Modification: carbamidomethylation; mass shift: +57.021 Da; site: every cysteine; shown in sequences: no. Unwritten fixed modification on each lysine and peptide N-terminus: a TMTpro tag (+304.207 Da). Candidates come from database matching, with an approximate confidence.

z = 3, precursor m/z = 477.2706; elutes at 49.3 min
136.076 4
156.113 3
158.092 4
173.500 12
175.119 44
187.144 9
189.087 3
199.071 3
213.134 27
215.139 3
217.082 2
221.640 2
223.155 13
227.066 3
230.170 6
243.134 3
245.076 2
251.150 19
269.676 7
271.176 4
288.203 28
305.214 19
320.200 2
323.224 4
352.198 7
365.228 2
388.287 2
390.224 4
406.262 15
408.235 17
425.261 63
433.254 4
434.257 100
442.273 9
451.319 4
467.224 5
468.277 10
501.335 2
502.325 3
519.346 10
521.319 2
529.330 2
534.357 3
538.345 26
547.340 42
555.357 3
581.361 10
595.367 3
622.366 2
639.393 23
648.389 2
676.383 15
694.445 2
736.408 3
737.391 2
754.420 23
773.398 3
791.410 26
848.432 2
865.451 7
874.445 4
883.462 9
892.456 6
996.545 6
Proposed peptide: ELEDTLHIR
Conf.: firm, 99%
Modifications: only the fixed ones
Elemental formula: C56[13C]7H105N15[15N]2O20
Theoretical neutral mass: 1428.7897 Da
Cleavages seen: 8 of 8
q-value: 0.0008
Protein: RB1-inducible coiled-coil protein 1 (Rb1cc1, D3ZHK4)
Location: 986-994
Protein's organism: Rattus norvegicus
Order not shown by the fragments: none
Labelled peaks: y1 at 175.119, y2 at 288.203, y3 at 425.261, y3++ at 213.134, y4 at 538.345, y4++ at 269.676, y5 at 639.393, y5++ at 320.200, y6 at 754.420, y7 at 883.462, y8 at 996.545, b1 at 434.257, b2 at 547.340, b3 at 676.383, b4 at 791.410, b5 at 892.456, y1-NH3 at 158.092, y2-NH3 at 271.176, y3-NH3 at 408.235, y4-NH3 at 521.319, y5-NH3 at 622.366, y6-H2O at 736.408, y6-NH3 at 737.391, y7-H2O at 865.451, b2-H2O at 529.330, b4-H2O at 773.398, b5-H2O at 874.445, a1 at 406.262, a2 at 519.346, a3 at 648.389, int(TL-CO) at 187.144, int(DT-CO) at 189.087, int(DT-H2O) at 199.071, int(TL) at 215.139, int(DT) at 217.082, int(LH-CO) at 223.155, int(ED-H2O) at 227.066, int(LE) at 243.134, int(ED) at 245.076, int(LH) at 251.150, int(TLH) at 352.198, int(DTLH) at 467.224, cleaved tag at 305.214

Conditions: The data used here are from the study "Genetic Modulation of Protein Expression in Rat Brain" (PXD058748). Sample organism: Rattus norvegicus. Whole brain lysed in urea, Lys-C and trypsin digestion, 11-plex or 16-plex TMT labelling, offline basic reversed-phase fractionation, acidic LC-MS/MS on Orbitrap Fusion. Experimental condition: material: whole brain. The digestion used trypsin. Instrument: Orbitrap Fusion, HCD.